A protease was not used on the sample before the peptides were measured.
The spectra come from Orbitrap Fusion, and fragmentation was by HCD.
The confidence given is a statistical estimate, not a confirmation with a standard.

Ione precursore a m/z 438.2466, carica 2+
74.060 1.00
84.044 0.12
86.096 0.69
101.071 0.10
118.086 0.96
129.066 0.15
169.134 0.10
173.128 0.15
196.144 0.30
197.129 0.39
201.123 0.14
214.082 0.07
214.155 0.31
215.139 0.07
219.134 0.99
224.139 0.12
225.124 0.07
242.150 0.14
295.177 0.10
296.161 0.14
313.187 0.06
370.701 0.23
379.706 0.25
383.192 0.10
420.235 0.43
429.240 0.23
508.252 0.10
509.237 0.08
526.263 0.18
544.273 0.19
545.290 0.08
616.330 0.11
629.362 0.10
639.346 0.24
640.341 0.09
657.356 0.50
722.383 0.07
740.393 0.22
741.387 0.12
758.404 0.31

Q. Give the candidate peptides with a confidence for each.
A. QIASSGLTV (prob. 99%)

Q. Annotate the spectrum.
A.
118.086 → y1
219.134 → y2
242.150 → b2
313.187 → b3
544.273 → b6
657.356 → b7
758.404 → b8
201.123 → y2-H2O
545.290 → y6-H2O
616.330 → y7-H2O
224.139 → b2-H2O
225.124 → b2-NH3
295.177 → b3-H2O
296.161 → b3-NH3
383.192 → b4-NH3
526.263 → b6-H2O
639.346 → b7-H2O
740.393 → b8-H2O
101.071 → a1
214.155 → a2
629.362 → a7
429.240 → precursor-H2O^2
197.129 → int(LT-H2O)
215.139 → int(LT)
74.060 → immonium T
84.044 → immonium Q-NH3
86.096 → immonium L/I

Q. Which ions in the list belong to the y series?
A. y1 and y2.

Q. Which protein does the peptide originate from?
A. Keratin, type I cytoskeletal 18 (KRT18, P05783), residues 227 to 235.

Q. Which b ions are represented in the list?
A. b2, b3, b6, b7 and b8.

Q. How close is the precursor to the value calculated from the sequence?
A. Calculated m/z 438.2453 implies an error of +3.0 ppm.